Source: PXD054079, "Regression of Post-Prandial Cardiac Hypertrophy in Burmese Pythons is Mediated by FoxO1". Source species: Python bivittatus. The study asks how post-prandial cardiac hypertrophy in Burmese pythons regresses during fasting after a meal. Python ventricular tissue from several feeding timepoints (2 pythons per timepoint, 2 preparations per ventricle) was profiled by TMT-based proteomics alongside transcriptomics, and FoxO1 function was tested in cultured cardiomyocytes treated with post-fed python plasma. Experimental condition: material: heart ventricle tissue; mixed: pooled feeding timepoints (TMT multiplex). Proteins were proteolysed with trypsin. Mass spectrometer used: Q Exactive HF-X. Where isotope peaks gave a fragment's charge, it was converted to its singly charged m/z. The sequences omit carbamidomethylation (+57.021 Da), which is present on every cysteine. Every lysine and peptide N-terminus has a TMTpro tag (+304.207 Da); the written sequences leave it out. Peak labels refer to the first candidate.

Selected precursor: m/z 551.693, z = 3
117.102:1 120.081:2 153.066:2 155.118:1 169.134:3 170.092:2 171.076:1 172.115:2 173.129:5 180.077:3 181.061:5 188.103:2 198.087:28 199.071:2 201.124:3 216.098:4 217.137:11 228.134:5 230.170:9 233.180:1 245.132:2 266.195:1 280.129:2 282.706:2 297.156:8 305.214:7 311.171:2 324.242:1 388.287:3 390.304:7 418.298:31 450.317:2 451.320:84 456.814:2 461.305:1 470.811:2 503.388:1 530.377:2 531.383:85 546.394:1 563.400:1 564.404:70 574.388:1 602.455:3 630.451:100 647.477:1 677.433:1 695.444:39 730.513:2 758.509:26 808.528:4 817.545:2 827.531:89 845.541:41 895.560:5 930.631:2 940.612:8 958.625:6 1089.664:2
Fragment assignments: 173.129 (internal SL-CO), 188.103 (internal QS-CO), 198.087 (internal QS-H2O), 201.124 (internal SL), 216.098 (internal QS), 217.137 (internal LM-CO), 228.134 (internal VQ), 245.132 (internal LM), 282.706 (y2²⁺), 305.214 (cleaved tag), 390.304 (a1), 418.298 (b1), 451.320 (y1), 503.388 (a2), 531.383 (b2), 546.394 (y2-H2O), 564.404 (y2), 602.455 (a3), 630.451 (b3), 677.433 (y3-H2O), 695.444 (y3), 730.513 (a4), 758.509 (b4), 808.528 (y4), 817.545 (a5), 827.531 (b5-H2O), 845.541 (b5), 895.560 (y5), 930.631 (a6), 940.612 (b6-H2O), 958.625 (b6), 1089.664 (b7)
Likeliest peptide: ILVQSLMLK
Probability correct: 99%
Other contenders: none in contention
Theoretical neutral mass: 1652.0556 Da; Share of listed intensity explained: 92%; Bond coverage: 8 of 8; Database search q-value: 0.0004; Protein: Copine-3 (LOC103058767, A0A9F2Q4K8); Position in protein: 985-993